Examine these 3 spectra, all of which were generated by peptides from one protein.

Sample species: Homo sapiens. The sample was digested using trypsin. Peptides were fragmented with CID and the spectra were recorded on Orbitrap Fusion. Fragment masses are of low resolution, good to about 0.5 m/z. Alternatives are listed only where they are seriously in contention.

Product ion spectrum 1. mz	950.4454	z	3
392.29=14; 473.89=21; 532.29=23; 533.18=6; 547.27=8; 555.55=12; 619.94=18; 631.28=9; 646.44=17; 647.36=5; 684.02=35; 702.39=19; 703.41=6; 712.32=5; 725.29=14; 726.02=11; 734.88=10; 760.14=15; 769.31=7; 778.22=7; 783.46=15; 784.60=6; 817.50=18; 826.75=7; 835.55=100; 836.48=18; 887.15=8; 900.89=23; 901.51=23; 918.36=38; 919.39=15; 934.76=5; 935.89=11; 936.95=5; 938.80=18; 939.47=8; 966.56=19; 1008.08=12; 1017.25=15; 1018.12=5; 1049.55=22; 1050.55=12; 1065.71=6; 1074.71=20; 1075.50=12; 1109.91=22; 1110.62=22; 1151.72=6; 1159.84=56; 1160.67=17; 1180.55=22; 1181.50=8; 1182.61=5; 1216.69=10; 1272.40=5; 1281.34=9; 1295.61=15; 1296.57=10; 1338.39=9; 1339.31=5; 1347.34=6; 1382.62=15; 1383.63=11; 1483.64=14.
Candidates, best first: {"(+304.21)-ELVHYYEQTSDMMTDAVNENR": "confident"}
Labelled peaks:
392.29=14 [b(4)²⁺]; 473.89=21 [b(5)²⁺]; 532.29=23 [y(4)]; 533.18=6 [y(4) 13C]; 547.27=8 [b(2)]; 555.55=12 [b(6)²⁺]; 619.94=18 [b(7)²⁺]; 631.28=9 [y(5)]; 646.44=17 [b(3)]; 647.36=5 [b(3) 13C]; 684.02=35 [b(8)²⁺]; 702.39=19 [y(6)]; 703.41=6 [y(6) 13C]; 712.32=5 [none]; 725.29=14 [none]; 726.02=11 [none]; 734.88=10 [none]; 760.14=15 [none]; 769.31=7 [none]; 778.22=7 [b(10)²⁺]; 783.46=15 [b(4)]; 784.60=6 [b(4) 13C]; 817.50=18 [y(7)]; 826.75=7 [none]; 835.55=100 [b(11)²⁺]; 836.48=18 [none]; 887.15=8 [none]; 900.89=23 [b(12)²⁺]; 901.51=23 [none]; 918.36=38 [y(8)]; 919.39=15 [y(8) 13C]; 934.76=5 [none]; 935.89=11 [none]; 936.95=5 [none]; 938.80=18 [none]; 939.47=8 [none]; 966.56=19 [b(13)²⁺]; 1008.08=12 [b(14)-H2O²⁺]; 1017.25=15 [b(14)²⁺]; 1018.12=5 [none]; 1049.55=22 [y(9)]; 1050.55=12 [y(9) 13C]; 1065.71=6 [b(15)-H2O²⁺]; 1074.71=20 [b(15)²⁺]; 1075.50=12 [none]; 1109.91=22 [b(16)²⁺]; 1110.62=22 [none]; 1151.72=6 [none]; 1159.84=56 [b(17)²⁺]; 1160.67=17 [none]; 1180.55=22 [y(10)]; 1181.50=8 [y(10) 13C]; 1182.61=5 [none]; 1216.69=10 [b(18)²⁺]; 1272.40=5 [none]; 1281.34=9 [b(19)²⁺]; 1295.61=15 [y(11)]; 1296.57=10 [y(11) 13C]; 1338.39=9 [b(20)²⁺]; 1339.31=5 [none]; 1347.34=6 [none]; 1382.62=15 [y(12)]; 1383.63=11 [y(12) 13C]; 1483.64=14 [y(13)].

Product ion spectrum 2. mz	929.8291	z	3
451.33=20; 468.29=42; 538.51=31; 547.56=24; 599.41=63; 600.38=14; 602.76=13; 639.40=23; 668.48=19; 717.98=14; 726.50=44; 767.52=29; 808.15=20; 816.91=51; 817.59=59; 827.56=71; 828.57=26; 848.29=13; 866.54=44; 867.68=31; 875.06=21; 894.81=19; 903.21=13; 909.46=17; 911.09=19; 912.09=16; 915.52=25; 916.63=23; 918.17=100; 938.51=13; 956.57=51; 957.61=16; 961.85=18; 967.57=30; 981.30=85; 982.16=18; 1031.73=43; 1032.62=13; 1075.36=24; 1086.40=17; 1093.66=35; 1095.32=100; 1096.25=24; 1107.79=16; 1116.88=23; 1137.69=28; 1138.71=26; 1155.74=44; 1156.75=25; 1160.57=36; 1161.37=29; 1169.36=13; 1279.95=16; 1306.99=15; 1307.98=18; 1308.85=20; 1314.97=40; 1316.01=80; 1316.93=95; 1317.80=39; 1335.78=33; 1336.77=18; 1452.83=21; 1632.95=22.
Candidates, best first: {"(+304.21)-YMPAVTSTPTVNQHETSTSK(+304.21)": "confident"}
Labelled peaks:
451.33=20 [y(1)]; 468.29=42 [b(1)]; 538.51=31 [y(2)]; 547.56=24 [y(7)²⁺]; 599.41=63 [b(2)]; 600.38=14 [b(2) 13C]; 602.76=13 [none]; 639.40=23 [y(3)]; 668.48=19 [none]; 717.98=14 [y(10)²⁺ or b(11)-H2O²⁺]; 726.50=44 [y(4)]; 767.52=29 [b(4)]; 808.15=20 [y(12)-H2O²⁺]; 816.91=51 [y(12)²⁺]; 817.59=59 [none]; 827.56=71 [y(5)]; 828.57=26 [y(5) 13C]; 848.29=13 [b(13)²⁺]; 866.54=44 [b(5)]; 867.68=31 [none]; 875.06=21 [none]; 894.81=19 [none]; 903.21=13 [none]; 909.46=17 [none]; 911.09=19 [y(14)²⁺]; 912.09=16 [none]; 915.52=25 [none]; 916.63=23 [none]; 918.17=100 [none]; 938.51=13 [y(6)-H2O]; 956.57=51 [y(6)]; 957.61=16 [y(6) 13C]; 961.85=18 [y(15)²⁺]; 967.57=30 [b(6)]; 981.30=85 [b(15)²⁺]; 982.16=18 [none]; 1031.73=43 [b(16)²⁺]; 1032.62=13 [none]; 1075.36=24 [b(17)²⁺]; 1086.40=17 [none]; 1093.66=35 [y(7)]; 1095.32=100 [y(18)²⁺]; 1096.25=24 [none]; 1107.79=16 [none]; 1116.88=23 [none]; 1137.69=28 [b(8)-H2O]; 1138.71=26 [b(8)-H2O 13C]; 1155.74=44 [b(8)]; 1156.75=25 [b(8) 13C]; 1160.57=36 [y(19)²⁺]; 1161.37=29 [none]; 1169.36=13 [b(19)²⁺]; 1279.95=16 [none]; 1306.99=15 [none]; 1307.98=18 [none]; 1308.85=20 [none]; 1314.97=40 [none]; 1316.01=80 [none]; 1316.93=95 [none]; 1317.80=39 [none]; 1335.78=33 [y(9)]; 1336.77=18 [y(9) 13C]; 1452.83=21 [b(11)]; 1632.95=22 [y(12)].

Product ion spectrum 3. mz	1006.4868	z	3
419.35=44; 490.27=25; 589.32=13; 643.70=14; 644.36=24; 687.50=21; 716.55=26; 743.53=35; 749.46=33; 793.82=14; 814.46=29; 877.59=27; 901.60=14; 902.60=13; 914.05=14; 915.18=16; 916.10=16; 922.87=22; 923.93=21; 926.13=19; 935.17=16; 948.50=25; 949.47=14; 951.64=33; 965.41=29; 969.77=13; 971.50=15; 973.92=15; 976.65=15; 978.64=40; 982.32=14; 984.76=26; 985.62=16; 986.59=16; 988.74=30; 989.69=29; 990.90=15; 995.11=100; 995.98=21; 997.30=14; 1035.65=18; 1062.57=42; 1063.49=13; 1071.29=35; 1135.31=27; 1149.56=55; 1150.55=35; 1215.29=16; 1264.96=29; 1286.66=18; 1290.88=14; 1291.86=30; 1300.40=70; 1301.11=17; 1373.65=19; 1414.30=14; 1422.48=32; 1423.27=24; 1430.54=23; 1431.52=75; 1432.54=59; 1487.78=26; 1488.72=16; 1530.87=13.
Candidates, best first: {"(+304.21)-NPQVASTWNEVNSHSNAQC(+57.02)VSNNR": "confident"}
Labelled peaks:
419.35=44 [b(1)]; 490.27=25 [y(4)]; 589.32=13 [y(5)]; 643.70=14 [none]; 644.36=24 [b(3)]; 687.50=21 [y(12)²⁺]; 716.55=26 [none]; 743.53=35 [b(4)]; 749.46=33 [y(6)]; 793.82=14 [y(14)²⁺]; 814.46=29 [none]; 877.59=27 [y(7)]; 901.60=14 [b(6)]; 902.60=13 [none]; 914.05=14 [none]; 915.18=16 [none]; 916.10=16 [none]; 922.87=22 [none]; 923.93=21 [none]; 926.13=19 [b(14)-H2O²⁺]; 935.17=16 [b(14)²⁺]; 948.50=25 [y(8)]; 949.47=14 [y(8) 13C]; 951.64=33 [none]; 965.41=29 [none]; 969.77=13 [b(15)-H2O²⁺]; 971.50=15 [none]; 973.92=15 [none]; 976.65=15 [none]; 978.64=40 [b(15)²⁺]; 982.32=14 [none]; 984.76=26 [none]; 985.62=16 [none]; 986.59=16 [none]; 988.74=30 [none]; 989.69=29 [none]; 990.90=15 [none]; 995.11=100 [none]; 995.98=21 [none]; 997.30=14 [none]; 1035.65=18 [b(16)²⁺]; 1062.57=42 [y(9)]; 1063.49=13 [y(9) 13C]; 1071.29=35 [b(17)²⁺]; 1135.31=27 [b(18)²⁺]; 1149.56=55 [y(10)]; 1150.55=35 [y(10) 13C]; 1215.29=16 [b(19)²⁺]; 1264.96=29 [b(20)²⁺]; 1286.66=18 [y(11)]; 1290.88=14 [none]; 1291.86=30 [none]; 1300.40=70 [y(23)²⁺]; 1301.11=17 [none]; 1373.65=19 [y(12)]; 1414.30=14 [none]; 1422.48=32 [b(23)²⁺]; 1423.27=24 [none]; 1430.54=23 [none]; 1431.52=75 [none]; 1432.54=59 [none]; 1487.78=26 [y(13)]; 1488.72=16 [y(13) 13C]; 1530.87=13 [b(11)].

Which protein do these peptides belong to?
Pericentriolar material 1 protein (PCM1, Q15154).